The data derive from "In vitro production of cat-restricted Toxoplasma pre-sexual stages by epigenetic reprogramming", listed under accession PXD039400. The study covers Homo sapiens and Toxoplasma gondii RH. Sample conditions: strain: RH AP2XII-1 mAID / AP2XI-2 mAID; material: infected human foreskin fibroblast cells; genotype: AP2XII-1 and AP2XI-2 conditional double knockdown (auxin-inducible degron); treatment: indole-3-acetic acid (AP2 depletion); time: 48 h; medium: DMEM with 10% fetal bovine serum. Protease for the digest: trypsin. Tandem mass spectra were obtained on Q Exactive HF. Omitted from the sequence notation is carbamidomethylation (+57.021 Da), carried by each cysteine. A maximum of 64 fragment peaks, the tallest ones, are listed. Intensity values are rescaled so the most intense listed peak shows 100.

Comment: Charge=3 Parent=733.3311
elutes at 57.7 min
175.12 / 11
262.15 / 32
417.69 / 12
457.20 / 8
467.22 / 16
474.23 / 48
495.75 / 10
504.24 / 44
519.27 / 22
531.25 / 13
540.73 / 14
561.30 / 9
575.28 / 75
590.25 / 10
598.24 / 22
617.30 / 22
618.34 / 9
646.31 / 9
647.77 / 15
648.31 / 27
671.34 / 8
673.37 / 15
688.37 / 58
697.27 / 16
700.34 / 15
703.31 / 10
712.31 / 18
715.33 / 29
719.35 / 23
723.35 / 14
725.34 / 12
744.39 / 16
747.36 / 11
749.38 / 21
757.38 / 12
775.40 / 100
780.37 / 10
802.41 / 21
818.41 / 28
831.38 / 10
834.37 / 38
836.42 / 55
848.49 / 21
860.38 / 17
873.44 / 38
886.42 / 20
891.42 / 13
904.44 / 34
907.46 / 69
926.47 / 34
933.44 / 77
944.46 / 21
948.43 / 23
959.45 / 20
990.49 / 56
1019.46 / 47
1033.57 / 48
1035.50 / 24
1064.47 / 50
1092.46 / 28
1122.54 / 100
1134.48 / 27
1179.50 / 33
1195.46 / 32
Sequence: VPGQHVEADMDDESLTPDSR
Posterior probability: 0.99
Calculated mass: 2196.9593 Da | Precursor error: +5.5 ppm | Intensity explained: 43% | Bond coverage: 13 of 19
Ions assigned: 175.12 y1; 262.15 y2; 474.23 y4; 575.28 y5; 688.37 y6; 775.40 y7; 904.44 y8; 1019.46 y9; 1134.48 y10; 519.27 b5; 618.34 b6; 818.41 b8; 933.44 b9; 467.22 b9(2+); 1064.47 b10; 1179.50 b11; 590.25 b11(2+); 647.77 b12(2+); 457.20 y4-17; 671.34 y6-17; 757.38 y7-18; 886.42 y8-18; 648.31 int(PGQHVE)
Probable second peptide in the scan: LVQSQASTSWVEK (2+, m/z 731.88): 749.38 y6; 836.42 y7; 907.46 y8; 1122.54 y10